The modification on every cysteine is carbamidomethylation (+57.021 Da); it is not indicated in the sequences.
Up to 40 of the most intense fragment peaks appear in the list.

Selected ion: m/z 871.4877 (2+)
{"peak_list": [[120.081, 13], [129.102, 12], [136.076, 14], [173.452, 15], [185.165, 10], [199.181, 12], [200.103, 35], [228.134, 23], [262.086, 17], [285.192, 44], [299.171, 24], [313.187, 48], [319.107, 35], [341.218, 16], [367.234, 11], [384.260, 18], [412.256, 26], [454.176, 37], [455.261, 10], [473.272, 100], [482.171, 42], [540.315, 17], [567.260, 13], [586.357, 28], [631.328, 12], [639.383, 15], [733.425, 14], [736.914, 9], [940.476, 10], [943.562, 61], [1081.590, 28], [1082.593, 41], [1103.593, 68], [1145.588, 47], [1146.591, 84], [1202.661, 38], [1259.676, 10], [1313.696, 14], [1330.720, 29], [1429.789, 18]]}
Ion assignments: 120.081 = imm(F); 129.102 = y1-H2O; 200.103 = b3; 228.134 = internal-VQ; 285.192 = a4; 313.187 = b4; 341.218 = internal-IVQ; 384.260 = a5; 412.256 = b5; 455.261 = y5-H2O; 473.272 = y5; 540.315 = b6; 586.357 = y6; 639.383 = b7; 733.425 = y7; 943.562 = y9; 1103.593 = y10; 1202.661 = y11; 1313.696 = y12-NH3; 1330.720 = y12; 1429.789 = y13
Match: AGAIVQVCPLFLPTAGK
ID confidence: 0.99
Modified residues: only the fixed ones; Elemental formula: C80H132N20O21S; Calculated monoisotopic mass: 1740.9597 Da; Bond coverage: 9 of 16; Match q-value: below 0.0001; Precursor neutral mass: 1740.961 Da; Order not fixed by the main ion series: A1-A3, P9-L10, P13-K17

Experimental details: Species listed for the study: Sulfurospirillum multivorans and Sulfurospirillum cavolei NBRC 109482. Sample details: material: cells; extract: crude extract, short SDS gel cleanup. The sample was digested using trypsin. Instrument: Orbitrap Fusion, HCD.